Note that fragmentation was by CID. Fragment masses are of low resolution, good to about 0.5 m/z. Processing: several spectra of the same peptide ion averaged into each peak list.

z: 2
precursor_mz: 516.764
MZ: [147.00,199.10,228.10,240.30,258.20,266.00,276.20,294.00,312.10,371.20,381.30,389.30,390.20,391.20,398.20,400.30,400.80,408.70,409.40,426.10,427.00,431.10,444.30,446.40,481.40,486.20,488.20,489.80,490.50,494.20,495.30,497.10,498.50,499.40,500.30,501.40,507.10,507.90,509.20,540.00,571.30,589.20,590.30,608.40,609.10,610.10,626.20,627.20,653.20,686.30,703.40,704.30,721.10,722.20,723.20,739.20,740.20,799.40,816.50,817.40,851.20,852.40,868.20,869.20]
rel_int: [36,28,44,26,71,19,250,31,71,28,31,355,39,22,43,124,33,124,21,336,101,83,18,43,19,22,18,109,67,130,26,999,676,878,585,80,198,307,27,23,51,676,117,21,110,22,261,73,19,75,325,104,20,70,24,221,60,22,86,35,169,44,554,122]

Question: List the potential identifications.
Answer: ESLNAELEK 0.99

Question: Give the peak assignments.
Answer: 147.00 y1, 276.20 y2, 389.30 y3, 589.20 y5, 703.40 y6, 816.50 y7, 408.70 y7^2, 444.30 b4, 258.20 y2-H2O, 371.20 y3-H2O, 571.30 y5-H2O, 686.30 y6-NH3, 799.40 y7-NH3, 199.10 b2-H2O, 312.10 b3-H2O, 507.90 p-H2O^2, 390.20 y3 iso1, 590.30 y5 iso1, 704.30 y6 iso1, 817.40 y7 iso1